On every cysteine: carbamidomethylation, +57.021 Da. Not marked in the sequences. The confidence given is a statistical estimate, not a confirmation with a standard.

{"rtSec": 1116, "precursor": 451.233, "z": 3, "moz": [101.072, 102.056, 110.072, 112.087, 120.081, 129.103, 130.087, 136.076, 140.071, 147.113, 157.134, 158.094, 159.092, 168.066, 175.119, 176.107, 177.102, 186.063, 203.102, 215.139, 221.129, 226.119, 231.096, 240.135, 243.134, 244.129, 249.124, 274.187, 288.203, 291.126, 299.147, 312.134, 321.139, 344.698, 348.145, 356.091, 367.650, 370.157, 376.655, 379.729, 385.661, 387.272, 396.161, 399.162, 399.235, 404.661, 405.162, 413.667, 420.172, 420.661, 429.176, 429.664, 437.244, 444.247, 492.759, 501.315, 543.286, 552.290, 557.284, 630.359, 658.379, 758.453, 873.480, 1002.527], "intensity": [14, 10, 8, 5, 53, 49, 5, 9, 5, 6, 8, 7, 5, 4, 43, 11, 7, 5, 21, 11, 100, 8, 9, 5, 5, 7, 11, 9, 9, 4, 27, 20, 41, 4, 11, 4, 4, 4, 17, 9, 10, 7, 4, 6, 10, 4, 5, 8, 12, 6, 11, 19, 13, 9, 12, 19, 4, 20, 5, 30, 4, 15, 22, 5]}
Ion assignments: 102.056 imm. E | 112.087 imm. R-NH3 | 120.081 imm. F | 158.094 y1-NH3 | 175.119 y1 | 203.102 int. TE-CO | 221.129 a2 | 231.096 int. TE | 244.129 int. DK | 249.124 b2 | 274.187 y2 | 379.729 y6 2+ | 387.272 y3 | 437.244 y7 2+ | 492.759 y8-H2O 2+ | 501.315 y4 | 543.286 y9-H2O 2+ | 552.290 y9 2+ | 630.359 y5 | 758.453 y6 | 873.480 y7 | 1002.527 y8
Proposed peptides:
  TFTEDKENLVR	almost certain, 99%
Molecular formula: C58H94N16O21 | Calculated mass: 1350.6779 Da | Intensity explained: 50% | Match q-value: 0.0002 | Neutral mass: 1350.677 Da

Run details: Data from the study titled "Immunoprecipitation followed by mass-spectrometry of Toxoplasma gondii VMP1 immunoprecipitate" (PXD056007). Sample: Toxoplasma gondii RH. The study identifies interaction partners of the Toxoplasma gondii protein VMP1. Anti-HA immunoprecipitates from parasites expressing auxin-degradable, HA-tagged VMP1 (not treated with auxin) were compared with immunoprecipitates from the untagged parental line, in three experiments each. The sample: strain: RH TIR1; material: tachyzoites grown in human foreskin fibroblasts; genotype: VMP1 auxin-inducible degron, HA-tagged; treatment: no auxin (IAA); time: 48 h post-infection; extract: anti-HA immunoprecipitate. The enzyme used for digestion was trypsin. Instrument used: Q Exactive HF. Fragmentation used: HCD.